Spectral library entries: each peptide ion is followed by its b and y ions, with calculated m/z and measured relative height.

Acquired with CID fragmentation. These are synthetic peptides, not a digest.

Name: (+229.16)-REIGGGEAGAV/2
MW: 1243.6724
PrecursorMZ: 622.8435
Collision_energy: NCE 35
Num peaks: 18
371.724 2 b5++
386.271 7 b1+
400.235 5 b6++
464.756 49 b7++
500.275 23 b8++
515.314 10 b2+
528.785 82 b9++
564.304 100 b10++
628.398 2 b3+
685.419 3 b4+
730.373 3 y9+
742.441 2 b5+
799.462 2 b6+
859.416 1 y10+
928.505 7 b7+
999.542 5 b8+
1056.564 6 b9+
1127.601 3 b10+

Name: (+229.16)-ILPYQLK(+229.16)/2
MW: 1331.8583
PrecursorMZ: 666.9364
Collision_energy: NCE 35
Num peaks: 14
343.254 41 b1+
376.276 16 y1+
439.271 1 y5++
456.338 48 b2+
489.360 11 y2+
495.813 5 y6++
553.391 3 b3+
617.418 8 y3+
716.454 3 b4+
780.482 6 y4+
844.513 7 b5+
877.534 100 y5+
957.597 9 b6+
990.619 34 y6+

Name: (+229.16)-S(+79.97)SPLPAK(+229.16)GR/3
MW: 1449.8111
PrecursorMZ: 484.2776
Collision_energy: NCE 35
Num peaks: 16
175.119 12 y1+
232.140 1 y2+
295.203 5 y3++
330.721 3 y4++
379.248 80 y5++
397.169 27 b1+
435.790 38 y6++
527.832 100 y8++
581.253 13 b3+
589.398 52 y3+
610.346 9 b7++
638.857 24 b8++
660.435 4 y4+
694.337 26 b4+
757.488 16 y5+
862.427 1 b6+

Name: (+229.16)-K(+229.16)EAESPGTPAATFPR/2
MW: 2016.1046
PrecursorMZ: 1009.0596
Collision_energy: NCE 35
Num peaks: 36
419.240 8 y3+
520.288 5 y4+
579.332 2 b7++
587.428 29 b1+
591.325 8 y5+
615.809 2 y12++
629.856 7 b8++
662.362 2 y6+
678.382 3 b9++
713.901 9 b10++
715.849 4 y14++
716.471 50 b2+
749.419 10 b11++
759.415 50 y7+
787.508 24 b3+
799.943 11 b12++
860.462 5 y8+
873.477 6 b13++
916.550 100 b4+
917.484 34 y9+
922.004 17 b14++
1003.582 3 b5+
1014.537 45 y10+
1100.635 2 b6+
1101.569 98 y11+
1157.657 11 b7+
1230.611 24 y12+
1258.704 37 b8+
1301.648 53 y13+
1355.757 1 b9+
1426.794 8 b10+
1430.691 48 y14+
1497.831 10 b11+
1598.879 9 b12+
1745.947 14 b13+
1843.000 9 b14+

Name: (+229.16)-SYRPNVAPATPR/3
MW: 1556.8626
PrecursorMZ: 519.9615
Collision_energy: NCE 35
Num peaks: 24
175.119 8 y1+
271.158 10 y5++
272.172 8 y2+
317.202 5 b1+
318.687 27 b3++
367.213 8 b4++
373.219 2 y3+
424.235 10 b5++
444.257 8 y4+
461.759 5 y9++
473.769 8 b6++
480.266 25 b2+
509.288 38 b7++
541.309 67 y5+
557.814 10 b8++
593.333 40 b9++
612.346 27 y6+
621.341 30 y11++
636.367 15 b3+
643.856 100 b10++
692.383 12 b11++
711.415 5 y7+
922.510 12 y9+
1017.568 2 b7+

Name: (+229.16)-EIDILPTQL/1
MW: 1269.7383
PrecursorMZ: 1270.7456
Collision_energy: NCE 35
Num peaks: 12
359.213 2 b1+
458.261 2 y4+
472.297 4 b2+
571.345 2 y5+
587.324 57 b3+
700.408 45 b4+
799.456 1 y7+
813.492 100 b5+
910.545 3 b6+
912.540 3 y8+
1011.592 7 b7+
1139.651 65 b8+

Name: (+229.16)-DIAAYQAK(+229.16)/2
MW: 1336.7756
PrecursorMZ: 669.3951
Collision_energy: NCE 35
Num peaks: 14
345.197 82 b1+
376.276 47 y1+
447.313 48 y2+
458.281 62 b2+
529.318 78 b3+
575.371 53 y3+
600.355 84 b4+
738.435 81 y4+
763.419 54 b5+
809.472 69 y5+
880.509 100 y6+
891.477 41 b6+
962.514 33 b7+
993.593 49 y7+

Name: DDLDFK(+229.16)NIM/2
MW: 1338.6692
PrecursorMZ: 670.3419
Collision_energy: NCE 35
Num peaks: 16
263.142 1 y2+
344.145 1 b3+
377.185 1 y3+
459.172 3 b4+
482.253 2 b6++
498.773 1 y6++
539.274 7 b7++
555.315 4 y7++
595.816 100 b8++
606.241 5 b5+
612.828 2 y8++
734.443 5 y4+
881.512 4 y5+
963.498 6 b6+
996.539 3 y6+
1077.541 3 b7+

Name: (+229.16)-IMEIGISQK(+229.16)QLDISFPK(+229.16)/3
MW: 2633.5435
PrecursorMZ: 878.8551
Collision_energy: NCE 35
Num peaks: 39
343.254 13 b1+
376.276 22 y1+
410.760 1 y5++
473.328 58 y2+
474.295 16 b2+
524.816 1 y7++
588.845 1 y8++
603.337 29 b3+
620.397 14 y3+
707.429 31 y4+
716.421 26 b4+
729.941 23 b9++
767.474 12 y9++
773.443 19 b5+
793.971 26 b10++
820.513 68 y5+
831.503 12 y10++
850.513 62 b11++
886.527 11 b6+
908.026 100 b12++
931.561 7 y12++
935.540 23 y6+
960.072 30 y13++
964.568 21 b13++
973.559 7 b7+
1008.084 36 b14++
1016.614 31 y14++
1048.624 10 y7+
1081.135 9 y15++
1081.618 31 b15++
1101.618 5 b8+
1130.145 8 b16++
1146.656 54 y16++
1176.683 8 y8+
1458.875 2 b9+
1533.940 1 y9+
1586.934 2 b10+
1661.999 1 y10+
1815.045 1 b12+

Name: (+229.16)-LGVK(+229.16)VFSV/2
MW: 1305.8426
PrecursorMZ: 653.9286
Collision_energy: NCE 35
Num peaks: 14
343.254 20 b1+
352.187 1 y3+
400.276 9 b2+
428.805 47 b4++
478.339 53 b5++
499.344 16 b3+
551.873 81 b6++
595.389 100 b7++
808.513 22 y5+
856.602 3 b4+
907.581 5 y6+
955.670 4 b5+
964.603 48 y7+
1102.739 1 b6+

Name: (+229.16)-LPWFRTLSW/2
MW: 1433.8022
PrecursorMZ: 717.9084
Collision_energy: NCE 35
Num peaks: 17
292.129 4 y2+
343.254 61 b1+
465.282 7 b5++
498.259 5 y7++
506.261 1 y4+
515.805 4 b6++
546.785 2 y8++
572.347 8 b7++
615.863 26 b8++
626.386 14 b3+
662.362 5 y5+
773.455 4 b4+
809.430 3 y6+
995.510 5 y7+
1092.562 100 y8+
1143.688 2 b7+
1230.720 1 b8+

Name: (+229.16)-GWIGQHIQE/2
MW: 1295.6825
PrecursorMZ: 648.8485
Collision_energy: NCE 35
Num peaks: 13
276.119 6 y2+
389.203 4 y3+
454.751 95 b6++
473.271 4 b2+
511.293 35 b7++
526.262 9 y4+
575.322 100 b8++
586.355 9 b3+
711.342 4 y6+
771.435 38 b5+
824.426 2 y7+
908.494 27 b6+
1021.578 31 b7+

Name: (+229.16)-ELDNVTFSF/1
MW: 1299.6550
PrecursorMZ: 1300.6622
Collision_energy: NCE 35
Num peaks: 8
472.297 9 b2+
587.324 83 b3+
701.367 54 b4+
800.435 86 b5+
901.483 58 b6+
942.457 3 y8+
1048.551 77 b7+
1135.583 100 b8+